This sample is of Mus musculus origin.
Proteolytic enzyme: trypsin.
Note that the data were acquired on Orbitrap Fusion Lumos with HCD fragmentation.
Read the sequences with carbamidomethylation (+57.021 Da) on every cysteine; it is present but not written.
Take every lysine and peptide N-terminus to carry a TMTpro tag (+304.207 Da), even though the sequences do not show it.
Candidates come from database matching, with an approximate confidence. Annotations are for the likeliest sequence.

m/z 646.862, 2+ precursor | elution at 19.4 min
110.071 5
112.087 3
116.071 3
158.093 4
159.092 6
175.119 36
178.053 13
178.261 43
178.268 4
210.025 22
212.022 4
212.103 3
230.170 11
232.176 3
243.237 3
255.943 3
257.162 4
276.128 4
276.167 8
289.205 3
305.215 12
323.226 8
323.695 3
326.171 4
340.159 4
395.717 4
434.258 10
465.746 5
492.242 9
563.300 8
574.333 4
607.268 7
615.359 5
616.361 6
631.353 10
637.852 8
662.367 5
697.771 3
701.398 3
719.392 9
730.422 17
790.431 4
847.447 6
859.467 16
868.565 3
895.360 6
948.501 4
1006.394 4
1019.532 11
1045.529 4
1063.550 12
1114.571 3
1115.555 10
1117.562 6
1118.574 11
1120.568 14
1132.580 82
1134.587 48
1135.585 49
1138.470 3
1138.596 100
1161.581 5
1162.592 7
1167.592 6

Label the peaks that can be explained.
175.12 = y1 +R; 574.33 = y6; 631.35 = y7 +G; 730.42 = y8 +V; 859.47 = y9 +E; 434.26 = b1 +E; 563.30 = b2 +E; 662.37 = b3 +V; 719.39 = b4 +G; 790.43 = b5 +A; 847.45 = b6 +G; 948.50 = b7 +T; 1019.53 = b8 +A; 158.09 = y1-NH3; 257.16 = y2-NH3; 637.85 = precursor-H2O(2+); 112.09 = immonium R-NH3; 305.22 = whole tag

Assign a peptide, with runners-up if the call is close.
EEVGAGTAVR, 0.99